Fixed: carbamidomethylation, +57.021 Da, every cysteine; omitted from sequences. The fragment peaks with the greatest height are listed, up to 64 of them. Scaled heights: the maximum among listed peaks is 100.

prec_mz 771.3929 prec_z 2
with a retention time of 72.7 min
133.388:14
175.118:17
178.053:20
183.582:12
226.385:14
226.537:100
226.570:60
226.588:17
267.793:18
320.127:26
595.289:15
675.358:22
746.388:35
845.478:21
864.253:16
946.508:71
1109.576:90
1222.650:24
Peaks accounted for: 175.118 [y1+] | 320.127 [b3+] | 675.358 [y5+] | 746.388 [y6+] | 946.508 [y8+] | 1109.576 [y9+] | 1222.650 [y10+]
Putative IDs: {"ATM[Oxidation]IYTVAWSINR": 0.99}
Mass error: +0.3 ppm
Intensity explained: 48%
Bond coverage: 6 of 12
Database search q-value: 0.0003
From protein: ABC transporter substrate-binding protein (CBS1_05495, A0ABX5QRX1)
Species: Fervidobacterium changbaicum
Observed mass: 1540.771 Da
Stretches of unproven order: A1-M3, T6-V7, W9-N12

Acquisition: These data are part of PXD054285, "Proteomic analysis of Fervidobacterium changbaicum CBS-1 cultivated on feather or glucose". The material is from Fervidobacterium changbaicum. Recorded for this sample: strain: CBS-1; genome: CP026721. Proteins were proteolysed with trypsin. Analysis was carried out on Orbitrap Exploris 480.